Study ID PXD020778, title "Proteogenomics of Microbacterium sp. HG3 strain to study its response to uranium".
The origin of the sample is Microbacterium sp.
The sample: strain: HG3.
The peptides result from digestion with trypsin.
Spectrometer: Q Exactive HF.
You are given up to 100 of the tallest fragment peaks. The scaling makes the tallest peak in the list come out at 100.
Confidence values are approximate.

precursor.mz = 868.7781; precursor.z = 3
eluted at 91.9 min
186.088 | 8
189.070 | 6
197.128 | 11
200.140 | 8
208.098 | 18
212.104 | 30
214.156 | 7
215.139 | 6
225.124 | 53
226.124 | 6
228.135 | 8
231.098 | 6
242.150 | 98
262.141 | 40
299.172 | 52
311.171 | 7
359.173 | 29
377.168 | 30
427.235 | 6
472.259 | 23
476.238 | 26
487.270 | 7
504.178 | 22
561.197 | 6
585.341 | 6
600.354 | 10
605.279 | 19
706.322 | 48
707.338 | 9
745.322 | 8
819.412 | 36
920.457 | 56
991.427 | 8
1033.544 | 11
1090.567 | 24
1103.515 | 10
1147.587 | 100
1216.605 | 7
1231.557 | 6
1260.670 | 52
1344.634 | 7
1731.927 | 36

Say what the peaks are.
ion	m/z
y2 +DK	262.141
y3 +D	377.168
y4 +V	476.238
y5 +E	605.279
y6 +T	706.322
y7 +I	819.412
y8 +T	920.457
y9 +L	1033.544
y10 +G	1090.567
y11 +G	1147.587
y12 +L	1260.670
y16	1731.927
b2 +IQ	242.150
b3 +G	299.172
b7	745.322
b2-17	225.124
a2	214.156
int. QG	186.088
int. GM	189.070
int. LT-18	197.128
int. AK	200.140
int. PN	212.104
int. LT	215.139
int. LGG	228.135
int. TE	231.098
int. PNF	359.173
int. PNFL	472.259
int. KPNF	487.270
int. PNFLL	585.341

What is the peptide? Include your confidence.
IQGMEDAKPNFLLGGLTITEVDDK [firm]

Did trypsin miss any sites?
None were missed.